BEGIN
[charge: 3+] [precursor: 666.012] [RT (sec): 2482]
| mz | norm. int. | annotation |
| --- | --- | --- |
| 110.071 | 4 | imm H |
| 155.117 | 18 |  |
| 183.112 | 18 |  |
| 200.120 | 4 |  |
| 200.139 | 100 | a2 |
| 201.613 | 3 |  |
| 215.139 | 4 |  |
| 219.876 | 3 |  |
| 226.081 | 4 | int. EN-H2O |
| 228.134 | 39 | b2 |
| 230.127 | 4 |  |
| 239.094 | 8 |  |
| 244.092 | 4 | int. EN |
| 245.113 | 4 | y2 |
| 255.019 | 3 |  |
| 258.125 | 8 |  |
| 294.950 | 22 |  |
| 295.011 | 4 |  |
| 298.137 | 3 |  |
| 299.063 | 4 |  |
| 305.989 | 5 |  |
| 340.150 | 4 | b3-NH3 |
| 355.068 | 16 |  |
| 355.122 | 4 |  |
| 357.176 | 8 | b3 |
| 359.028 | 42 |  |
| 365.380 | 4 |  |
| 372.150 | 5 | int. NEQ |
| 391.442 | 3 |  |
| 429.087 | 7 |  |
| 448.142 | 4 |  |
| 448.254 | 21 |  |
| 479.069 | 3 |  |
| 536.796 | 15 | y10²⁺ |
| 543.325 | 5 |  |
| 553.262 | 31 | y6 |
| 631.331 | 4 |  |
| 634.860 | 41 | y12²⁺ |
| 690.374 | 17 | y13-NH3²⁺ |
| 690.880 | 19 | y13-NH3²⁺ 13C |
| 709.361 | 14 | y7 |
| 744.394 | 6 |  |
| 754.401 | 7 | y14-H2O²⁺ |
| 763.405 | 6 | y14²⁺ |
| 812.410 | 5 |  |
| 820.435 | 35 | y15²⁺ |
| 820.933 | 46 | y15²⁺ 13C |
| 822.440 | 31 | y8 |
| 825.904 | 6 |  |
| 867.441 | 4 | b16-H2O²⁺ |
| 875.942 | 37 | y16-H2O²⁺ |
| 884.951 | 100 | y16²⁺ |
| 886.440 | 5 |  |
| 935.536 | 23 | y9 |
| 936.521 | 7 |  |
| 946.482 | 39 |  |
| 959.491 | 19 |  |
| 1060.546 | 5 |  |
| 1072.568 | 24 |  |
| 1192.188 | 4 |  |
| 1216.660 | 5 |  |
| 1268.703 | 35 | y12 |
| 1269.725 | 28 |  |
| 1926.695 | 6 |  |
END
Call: NLENEQPVHLLRPGPGPE, near certain
Modifications: none
Molecular formula: C87H138N26O28
Monoisotopic mass: 1995.0174 Da
Share of listed intensity explained: 63%
Neutral mass: 1995.014 Da
Order not shown by the fragments: N1-L2, E5-Q6, P7-V8, P13-G16, P17-E18

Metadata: The sample comes from Homo sapiens. Method used for fragmentation: HCD.